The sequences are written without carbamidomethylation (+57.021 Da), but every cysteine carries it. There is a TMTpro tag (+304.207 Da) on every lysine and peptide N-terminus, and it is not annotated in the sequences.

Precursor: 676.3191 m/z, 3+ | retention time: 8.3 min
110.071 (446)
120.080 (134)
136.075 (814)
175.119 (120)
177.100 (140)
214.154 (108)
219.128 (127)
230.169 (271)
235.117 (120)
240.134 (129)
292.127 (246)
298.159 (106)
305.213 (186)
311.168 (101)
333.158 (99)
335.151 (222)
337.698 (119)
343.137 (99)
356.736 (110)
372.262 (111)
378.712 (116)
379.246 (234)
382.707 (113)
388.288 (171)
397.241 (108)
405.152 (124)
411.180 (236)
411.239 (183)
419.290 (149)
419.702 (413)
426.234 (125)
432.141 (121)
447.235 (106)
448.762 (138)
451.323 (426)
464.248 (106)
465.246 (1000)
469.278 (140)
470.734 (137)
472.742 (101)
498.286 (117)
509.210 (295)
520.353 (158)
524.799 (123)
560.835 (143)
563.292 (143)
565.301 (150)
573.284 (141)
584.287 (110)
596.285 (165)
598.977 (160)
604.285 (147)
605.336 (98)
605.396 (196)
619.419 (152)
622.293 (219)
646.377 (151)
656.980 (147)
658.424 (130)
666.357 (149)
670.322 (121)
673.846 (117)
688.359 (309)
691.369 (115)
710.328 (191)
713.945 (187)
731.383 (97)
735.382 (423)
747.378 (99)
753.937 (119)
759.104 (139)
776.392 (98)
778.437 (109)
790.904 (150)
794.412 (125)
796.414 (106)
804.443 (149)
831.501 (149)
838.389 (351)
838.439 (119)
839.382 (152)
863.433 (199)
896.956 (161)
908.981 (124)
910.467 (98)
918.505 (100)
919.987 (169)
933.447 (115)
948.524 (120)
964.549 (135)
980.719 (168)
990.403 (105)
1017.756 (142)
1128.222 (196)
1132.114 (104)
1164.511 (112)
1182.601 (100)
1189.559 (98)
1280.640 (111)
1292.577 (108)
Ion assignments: b1 at 465.246, Imm-Y at 136.075, y6 at 735.382, b4 at 838.389, y4 at 509.210, y2 at 335.151, y5 at 622.293, y7 at 863.433, b3 at 710.328, intact tag at 305.213, b2 at 596.285, y5-H2O at 604.285, y3-NH3 at 405.152, parent-H2O+++ at 670.322, y1 at 175.119, b6 at 1164.511, b7 at 1292.577, y9 at 1189.559
Potential peptides:
  CMNQYYQILSSCR [confident]
PTMs: only the fixed ones
Elemental formula: C79[13C]7H136N22[15N]2O26S3
Calculated mass: 2025.9395 Da
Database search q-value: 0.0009
Observed mass: 2025.935 Da
Termini: one end was not made by the enzyme
Order taken from the database: none

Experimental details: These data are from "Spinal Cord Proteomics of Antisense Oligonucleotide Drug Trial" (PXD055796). Sample: Homo sapiens. Sample details: run type: fraction series; material: spinal cord tissue; extract: high-pH reversed-phase peptide fraction; fraction: 05. Proteolysis was carried out with trypsin. Instrument and fragmentation method: Orbitrap Astral, HCD.